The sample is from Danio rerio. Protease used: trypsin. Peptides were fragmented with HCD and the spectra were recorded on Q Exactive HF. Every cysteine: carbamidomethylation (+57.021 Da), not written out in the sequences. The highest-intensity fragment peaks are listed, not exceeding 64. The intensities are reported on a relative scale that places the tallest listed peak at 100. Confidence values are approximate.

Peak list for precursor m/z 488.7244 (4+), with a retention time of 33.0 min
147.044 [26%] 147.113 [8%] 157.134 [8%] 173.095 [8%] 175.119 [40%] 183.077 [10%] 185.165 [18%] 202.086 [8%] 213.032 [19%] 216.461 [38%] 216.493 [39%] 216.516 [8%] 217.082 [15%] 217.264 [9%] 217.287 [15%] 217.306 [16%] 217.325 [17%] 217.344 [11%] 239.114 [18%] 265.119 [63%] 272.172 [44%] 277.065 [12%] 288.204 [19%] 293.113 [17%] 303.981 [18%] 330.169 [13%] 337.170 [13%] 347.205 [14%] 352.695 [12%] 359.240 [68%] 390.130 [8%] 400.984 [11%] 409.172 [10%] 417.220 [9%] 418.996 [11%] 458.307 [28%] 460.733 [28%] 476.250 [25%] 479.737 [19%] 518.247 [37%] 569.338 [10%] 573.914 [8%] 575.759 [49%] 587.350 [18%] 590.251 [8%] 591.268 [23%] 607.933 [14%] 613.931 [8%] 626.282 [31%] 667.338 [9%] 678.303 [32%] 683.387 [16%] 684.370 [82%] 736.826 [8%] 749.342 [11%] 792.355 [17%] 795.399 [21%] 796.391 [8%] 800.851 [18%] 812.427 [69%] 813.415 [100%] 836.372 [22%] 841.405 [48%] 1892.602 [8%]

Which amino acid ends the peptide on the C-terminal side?
R, that is, arginine.

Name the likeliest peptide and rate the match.
1. ITHEGYTDDSEFREPR (0.99)

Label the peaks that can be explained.
- 175.12: y1
- 272.17: y2
- 352.70: y5++
- 417.22: y6++
- 460.73: y7++
- 518.25: y8++
- 575.76: y9++
- 626.28: y10++
- 800.85: y13++

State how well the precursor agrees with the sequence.
The calculated value is m/z 488.7250, and the resulting error is -1.2 ppm.